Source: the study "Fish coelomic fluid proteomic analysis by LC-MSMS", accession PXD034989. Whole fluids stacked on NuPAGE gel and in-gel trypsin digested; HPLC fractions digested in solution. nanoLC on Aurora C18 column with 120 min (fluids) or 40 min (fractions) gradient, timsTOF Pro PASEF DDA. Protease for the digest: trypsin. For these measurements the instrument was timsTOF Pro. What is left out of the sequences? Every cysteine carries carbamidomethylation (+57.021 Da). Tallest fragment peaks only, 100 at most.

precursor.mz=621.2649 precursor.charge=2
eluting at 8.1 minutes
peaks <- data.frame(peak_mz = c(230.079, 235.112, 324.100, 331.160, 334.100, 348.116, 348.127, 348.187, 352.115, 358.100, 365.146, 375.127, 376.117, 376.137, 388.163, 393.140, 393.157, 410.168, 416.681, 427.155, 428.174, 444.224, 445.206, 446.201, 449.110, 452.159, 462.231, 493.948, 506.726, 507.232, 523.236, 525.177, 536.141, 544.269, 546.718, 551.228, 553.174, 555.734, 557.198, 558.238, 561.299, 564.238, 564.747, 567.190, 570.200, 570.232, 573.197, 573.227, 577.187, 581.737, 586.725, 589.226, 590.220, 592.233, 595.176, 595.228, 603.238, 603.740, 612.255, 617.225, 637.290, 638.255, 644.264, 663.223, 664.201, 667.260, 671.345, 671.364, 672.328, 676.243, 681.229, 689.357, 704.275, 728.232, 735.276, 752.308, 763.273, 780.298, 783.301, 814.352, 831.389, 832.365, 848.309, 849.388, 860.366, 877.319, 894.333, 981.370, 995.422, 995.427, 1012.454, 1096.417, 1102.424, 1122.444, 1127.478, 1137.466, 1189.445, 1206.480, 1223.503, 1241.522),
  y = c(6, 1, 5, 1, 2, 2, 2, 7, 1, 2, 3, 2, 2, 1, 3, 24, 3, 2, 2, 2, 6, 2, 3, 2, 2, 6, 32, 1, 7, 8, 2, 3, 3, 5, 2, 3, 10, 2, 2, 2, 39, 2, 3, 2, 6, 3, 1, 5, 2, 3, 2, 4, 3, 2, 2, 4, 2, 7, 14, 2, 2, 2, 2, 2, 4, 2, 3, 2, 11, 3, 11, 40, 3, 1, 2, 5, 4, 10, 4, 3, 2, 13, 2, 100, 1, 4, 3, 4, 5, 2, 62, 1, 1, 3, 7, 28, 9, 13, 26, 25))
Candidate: NDYCQVNSNK
Chance of being right: 99%
Chemical formula: C49H76N16O20S
Matched intensity: 71%
Bond coverage: 8 of 9
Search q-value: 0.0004
Protein: Protein AMBP (GSONMT00013866001, A0A060YFZ1)
Measured neutral mass: 1240.515 Da
Explained peaks:
y3: 348.187
y4: 462.231
y5: 561.299
y6: 689.357
y7: 849.388
y8: 1012.454
y8²⁺: 506.726
y9: 1127.478
y9²⁺: 564.238
b2: 230.079
b3: 393.140
b4: 553.174
b5: 681.229
b6: 780.298
b7: 894.333
b8: 981.370
y3-NH3: 331.160
y4-H2O: 444.224
y4-NH3: 445.206
y5-NH3: 544.269
y6-H2O: 671.345
y6-NH3: 672.328
y7-NH3: 832.365
y7-NH3²⁺: 416.681
y8-NH3: 995.427
y9-NH3²⁺: 555.734
b3-H2O: 375.127
b3-NH3: 376.117
b4-NH3: 536.141
b5-H2O: 663.223
b5-NH3: 664.201
b6-NH3: 763.273
b7-NH3: 877.319
a3: 365.146
a4: 525.177
prec-H2O²⁺: 612.255
prec: 1241.522
internal-YC: 324.100
internal-CQV: 388.163
internal-YCQ: 452.159
internal-YCQV: 551.228
internal-DYCQ: 567.190
y8²⁺ iso1: 507.232